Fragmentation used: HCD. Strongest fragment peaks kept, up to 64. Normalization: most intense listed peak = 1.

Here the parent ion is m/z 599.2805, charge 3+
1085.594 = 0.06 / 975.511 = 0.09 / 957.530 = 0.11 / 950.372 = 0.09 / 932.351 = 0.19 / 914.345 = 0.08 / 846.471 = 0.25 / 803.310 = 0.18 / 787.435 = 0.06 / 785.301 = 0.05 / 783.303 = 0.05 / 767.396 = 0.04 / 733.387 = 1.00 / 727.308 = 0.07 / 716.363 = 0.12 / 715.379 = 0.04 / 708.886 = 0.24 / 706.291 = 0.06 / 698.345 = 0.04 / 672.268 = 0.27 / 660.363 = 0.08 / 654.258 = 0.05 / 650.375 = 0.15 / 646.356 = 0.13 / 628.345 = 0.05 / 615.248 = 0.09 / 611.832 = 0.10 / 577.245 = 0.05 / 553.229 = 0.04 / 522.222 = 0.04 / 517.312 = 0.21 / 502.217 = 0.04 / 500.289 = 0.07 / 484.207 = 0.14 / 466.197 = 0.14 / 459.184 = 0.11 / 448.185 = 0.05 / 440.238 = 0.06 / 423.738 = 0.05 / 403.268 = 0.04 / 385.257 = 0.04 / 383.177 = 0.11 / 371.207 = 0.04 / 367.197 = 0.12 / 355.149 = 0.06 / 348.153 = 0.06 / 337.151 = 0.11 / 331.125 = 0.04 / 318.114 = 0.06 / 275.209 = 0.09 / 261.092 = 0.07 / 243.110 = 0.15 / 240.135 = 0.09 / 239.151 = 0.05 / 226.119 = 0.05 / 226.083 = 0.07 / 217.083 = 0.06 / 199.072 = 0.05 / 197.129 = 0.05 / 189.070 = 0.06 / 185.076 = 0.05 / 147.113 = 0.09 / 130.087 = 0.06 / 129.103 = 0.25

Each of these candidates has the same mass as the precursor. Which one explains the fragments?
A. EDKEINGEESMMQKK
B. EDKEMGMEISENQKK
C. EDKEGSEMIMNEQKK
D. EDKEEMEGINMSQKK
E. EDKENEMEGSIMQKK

(B)
Matches among the b and y ions: 4 for A, 12 for B, 5 for C, 4 for D and 4 for E.

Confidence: confident
What each peak is: y1 +K = 147.113 | y2 +K = 275.209 | y3 +Q = 403.268 | y4 +N = 517.312 | y5 +E = 646.356 | y6 +S = 733.387 | y6++ = 367.197 | y7 +I = 846.471 | y7++ = 423.738 | y8 +E = 975.511 | b4 = 502.217 | b8 = 950.372 | y1-H2O = 129.103 | y1-NH3 = 130.087 | y3-H2O = 385.257 | y4-NH3 = 500.289 | y5-H2O = 628.345 | y6-H2O = 715.379 | y6-NH3 = 716.363 | b4-H2O = 484.207 | b5-H2O = 615.248 | b6-H2O = 672.268 | b7-H2O = 803.310 | b8-H2O = 932.351 | a2 = 217.083 | internal MG = 189.070 | internal NQ = 243.110 | internal EM = 261.092 | internal EMG = 318.114 | internal SEN = 331.125 | internal NQK = 371.207 | internal SENQ = 459.184